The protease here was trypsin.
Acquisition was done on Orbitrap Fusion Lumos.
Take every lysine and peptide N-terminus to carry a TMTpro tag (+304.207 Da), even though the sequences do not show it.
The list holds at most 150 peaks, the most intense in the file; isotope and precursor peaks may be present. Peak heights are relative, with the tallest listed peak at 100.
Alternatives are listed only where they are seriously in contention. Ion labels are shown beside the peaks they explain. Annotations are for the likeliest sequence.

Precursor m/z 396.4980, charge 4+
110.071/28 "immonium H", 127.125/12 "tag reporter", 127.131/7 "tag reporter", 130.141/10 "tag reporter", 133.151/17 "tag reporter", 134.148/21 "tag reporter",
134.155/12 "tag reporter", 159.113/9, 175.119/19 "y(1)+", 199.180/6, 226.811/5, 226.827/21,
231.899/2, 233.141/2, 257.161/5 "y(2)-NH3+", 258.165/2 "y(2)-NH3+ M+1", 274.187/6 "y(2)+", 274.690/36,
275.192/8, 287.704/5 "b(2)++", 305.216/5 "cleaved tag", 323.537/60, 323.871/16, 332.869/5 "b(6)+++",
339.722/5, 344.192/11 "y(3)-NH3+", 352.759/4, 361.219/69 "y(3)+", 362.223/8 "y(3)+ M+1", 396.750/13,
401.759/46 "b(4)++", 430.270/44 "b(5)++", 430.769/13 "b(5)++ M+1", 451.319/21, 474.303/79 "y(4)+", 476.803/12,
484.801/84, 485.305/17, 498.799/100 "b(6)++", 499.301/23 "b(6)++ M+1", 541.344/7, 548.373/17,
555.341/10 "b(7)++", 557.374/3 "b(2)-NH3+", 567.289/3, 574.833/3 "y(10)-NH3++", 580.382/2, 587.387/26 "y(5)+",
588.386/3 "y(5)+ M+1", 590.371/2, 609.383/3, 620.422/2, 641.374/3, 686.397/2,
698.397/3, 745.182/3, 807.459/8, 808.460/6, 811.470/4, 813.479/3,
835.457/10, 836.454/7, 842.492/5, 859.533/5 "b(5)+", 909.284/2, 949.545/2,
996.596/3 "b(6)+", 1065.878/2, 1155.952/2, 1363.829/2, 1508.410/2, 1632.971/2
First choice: IRIDGHLISVR
Confidence: almost certain
Formula: C64[13C]7H124N20[15N]2O18 | Precursor error: -0.7 ppm | Intensity explained: 59% | Bonds covered: 8 of 10 | Stretches of unproven order: I1-R2, I3-D4